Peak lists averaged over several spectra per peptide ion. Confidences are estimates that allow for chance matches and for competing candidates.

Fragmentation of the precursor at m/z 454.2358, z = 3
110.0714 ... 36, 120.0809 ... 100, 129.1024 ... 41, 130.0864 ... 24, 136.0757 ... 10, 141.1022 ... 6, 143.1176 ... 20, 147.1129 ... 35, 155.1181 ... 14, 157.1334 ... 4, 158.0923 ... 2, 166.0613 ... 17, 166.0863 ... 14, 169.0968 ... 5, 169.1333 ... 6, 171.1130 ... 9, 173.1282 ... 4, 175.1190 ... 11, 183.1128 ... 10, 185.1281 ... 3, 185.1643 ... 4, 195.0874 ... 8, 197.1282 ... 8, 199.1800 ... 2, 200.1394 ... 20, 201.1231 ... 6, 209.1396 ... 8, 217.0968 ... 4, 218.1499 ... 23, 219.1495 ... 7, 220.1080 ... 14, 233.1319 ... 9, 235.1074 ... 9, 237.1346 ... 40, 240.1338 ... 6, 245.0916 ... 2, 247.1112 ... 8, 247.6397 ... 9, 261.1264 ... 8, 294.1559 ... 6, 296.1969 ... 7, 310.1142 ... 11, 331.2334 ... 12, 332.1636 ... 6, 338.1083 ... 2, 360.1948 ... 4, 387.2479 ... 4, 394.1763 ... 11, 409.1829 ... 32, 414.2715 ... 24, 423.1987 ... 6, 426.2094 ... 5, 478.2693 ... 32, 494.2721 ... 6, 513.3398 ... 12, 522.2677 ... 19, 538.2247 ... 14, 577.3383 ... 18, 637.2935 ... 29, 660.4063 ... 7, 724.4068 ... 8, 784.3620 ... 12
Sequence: VHGDIDFVM(ox)LAK
ID confidence: 0.99
Mods: oxidation on M9
Molecular formula: C61H97N15O18S
Calculated monoisotopic mass: 1359.6857 Da
Backbone bonds with an ion: 10 of 11
Protein match: Enterobactin synthase component B (entB, P0ADI4)
Position in protein: 258-269
Taxon: Escherichia coli
Residues whose order the peaks leave open: V1-H2
Ions assigned: 120.0809 [imm F], 129.1024 [y1-H2O], 237.1346 [b2], 110.0714 [imm H], 147.1129 [y1], 409.1829 [b4], 478.2693 [y4], 637.2935 [b6], 414.2715 [y4-CH4SO], 130.0864 [y1-NH3], 218.1499 [y2], 200.1394 [y2-H2O], 522.2677 [b5], 577.3383 [y5], 331.2334 [y3], 513.3398 [y5-CH4SO], 784.3620 [b7], 310.1142 [int. HGD], 394.1763 [int. FVM(ox)], 233.1319 [int. M(ox)L-CO], 261.1264 [int. M(ox)L], 247.1112 [int. VM(ox)], 195.0874 [int. HG], 724.4068 [y6], 209.1396 [a2], 660.4063 [y6-CH4SO], 219.1495 [y2 isotope], 294.1559 [b3], 494.2721 [a5], 332.1636 [int. M(ox)LA], 201.1231 [y2-NH3], 423.1987 [int. HGDI], 360.1948 [int. VM(ox)L], 157.1334 [int. LA-CO], 185.1281 [int. LA]

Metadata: Sampled organism(s): Escherichia coli. Ion dissociation was performed by HCD.